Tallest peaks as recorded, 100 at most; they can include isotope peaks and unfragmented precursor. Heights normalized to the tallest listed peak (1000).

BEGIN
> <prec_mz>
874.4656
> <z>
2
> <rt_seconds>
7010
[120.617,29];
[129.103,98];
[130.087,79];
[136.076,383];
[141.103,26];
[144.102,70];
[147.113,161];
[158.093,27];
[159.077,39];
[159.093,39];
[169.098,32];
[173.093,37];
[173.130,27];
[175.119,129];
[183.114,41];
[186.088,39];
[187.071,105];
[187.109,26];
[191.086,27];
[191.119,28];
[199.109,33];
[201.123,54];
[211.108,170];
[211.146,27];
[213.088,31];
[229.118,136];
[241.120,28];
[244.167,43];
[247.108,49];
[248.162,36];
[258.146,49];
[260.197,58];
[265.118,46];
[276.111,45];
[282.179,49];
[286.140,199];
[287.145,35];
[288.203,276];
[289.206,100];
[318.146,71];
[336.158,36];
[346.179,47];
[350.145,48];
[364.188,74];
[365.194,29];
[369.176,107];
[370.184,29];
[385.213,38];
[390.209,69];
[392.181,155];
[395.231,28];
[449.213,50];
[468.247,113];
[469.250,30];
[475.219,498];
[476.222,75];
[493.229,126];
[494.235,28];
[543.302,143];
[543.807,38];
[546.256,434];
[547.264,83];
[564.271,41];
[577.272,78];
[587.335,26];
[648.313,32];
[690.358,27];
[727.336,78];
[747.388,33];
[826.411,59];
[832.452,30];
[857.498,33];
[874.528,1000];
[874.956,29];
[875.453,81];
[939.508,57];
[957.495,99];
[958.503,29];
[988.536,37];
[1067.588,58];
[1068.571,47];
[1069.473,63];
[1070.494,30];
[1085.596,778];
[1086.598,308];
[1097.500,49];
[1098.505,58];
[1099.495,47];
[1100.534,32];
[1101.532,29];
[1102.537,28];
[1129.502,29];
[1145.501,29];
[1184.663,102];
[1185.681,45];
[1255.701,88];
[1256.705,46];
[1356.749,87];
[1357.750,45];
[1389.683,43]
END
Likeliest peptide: [Acetyl]-SVYTAVPGVSRDDVIK, probability 99%
Explained intensity: 53%
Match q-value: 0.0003
Source protein: ADP/ATP translocase (CELE_F25B4.7, P91270)
Residues: 2-17
Stretches of unproven order: S1-V2, G8-V9, S10-V14
Fragment matches:
mz,ion
129.103,y1-H2O
130.087,y1-NH3
136.076,imm. Y
147.113,y1
169.098,internal VS-H2O
173.093,internal TA
187.109,internal VS
201.123,a2
211.108,b2-H2O
229.118,b2
247.108,internal YT-H2O
260.197,y2
265.118,internal YT
318.146,internal YTA-H2O
336.158,internal YTA
364.188,a3
365.194,a3 13C
392.181,b3
475.219,b4-H2O
476.222,b4-H2O 13C
493.229,b4
494.235,b4 13C
543.302,y10++
543.807,y10++ 13C
546.256,b5-H2O
547.264,b5-H2O 13C
564.271,b5
832.452,y7
988.536,y9
1067.588,y10-H2O
1068.571,y10-NH3
1085.596,y10
1086.598,y10 13C
1184.663,y11
1255.701,y12
1256.705,y12 13C
1356.749,y13
1357.750,y13 13C

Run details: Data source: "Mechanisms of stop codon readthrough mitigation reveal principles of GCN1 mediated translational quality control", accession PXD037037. The study covers Caenorhabditis elegans and Homo sapiens. Proteins were subjected to digestion with trypsin. The measurements used Q Exactive HF as the mass spectrometer and HCD for fragmentation.